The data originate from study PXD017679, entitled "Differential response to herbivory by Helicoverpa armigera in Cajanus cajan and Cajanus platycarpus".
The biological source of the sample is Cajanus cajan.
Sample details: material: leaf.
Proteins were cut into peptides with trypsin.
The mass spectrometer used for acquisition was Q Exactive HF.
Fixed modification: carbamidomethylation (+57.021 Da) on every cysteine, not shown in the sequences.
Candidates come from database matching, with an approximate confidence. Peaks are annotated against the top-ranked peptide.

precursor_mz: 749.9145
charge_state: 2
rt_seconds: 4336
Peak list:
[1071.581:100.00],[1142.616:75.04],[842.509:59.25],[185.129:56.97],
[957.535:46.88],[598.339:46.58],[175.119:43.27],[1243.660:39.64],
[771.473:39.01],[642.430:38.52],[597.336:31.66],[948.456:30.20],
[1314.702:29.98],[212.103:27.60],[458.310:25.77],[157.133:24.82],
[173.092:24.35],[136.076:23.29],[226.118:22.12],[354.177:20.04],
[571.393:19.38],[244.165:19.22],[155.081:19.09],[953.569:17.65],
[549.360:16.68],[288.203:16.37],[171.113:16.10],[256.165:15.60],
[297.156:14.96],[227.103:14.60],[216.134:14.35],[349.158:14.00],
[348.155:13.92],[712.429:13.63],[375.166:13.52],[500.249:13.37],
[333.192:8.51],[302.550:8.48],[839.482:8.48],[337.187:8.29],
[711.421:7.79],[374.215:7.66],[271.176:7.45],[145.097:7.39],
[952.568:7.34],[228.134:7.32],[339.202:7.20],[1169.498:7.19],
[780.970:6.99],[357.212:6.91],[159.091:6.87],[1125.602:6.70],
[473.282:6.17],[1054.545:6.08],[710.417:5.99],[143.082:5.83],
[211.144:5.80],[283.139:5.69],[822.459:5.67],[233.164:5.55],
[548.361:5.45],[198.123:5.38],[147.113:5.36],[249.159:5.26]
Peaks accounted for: {"175.12": "y1", "288.20": "y2", "458.31": "y4", "571.39": "y5", "642.43": "y6", "771.47": "y7", "842.51": "y8", "957.54": "y9", "1071.58": "y10", "1142.62": "y11", "1243.66": "y12", "1314.70": "y13", "185.13": "b2", "256.17": "b3", "357.21": "b4", "271.18": "y2-NH3", "1054.55": "y10-NH3", "339.20": "b4-H2O", "157.13": "a2", "143.08": "internal-AA", "145.10": "internal-AT-CO", "155.08": "internal-AT-H2O", "171.11": "internal-LG", "173.09": "internal-AT"}
Peptide call: IAATANDAEALGIIR
Chance of being right: 99%
PTMs: none; Calculated mass: 1497.8151 Da; Precursor error: -0.4 ppm; Intensity explained: 59%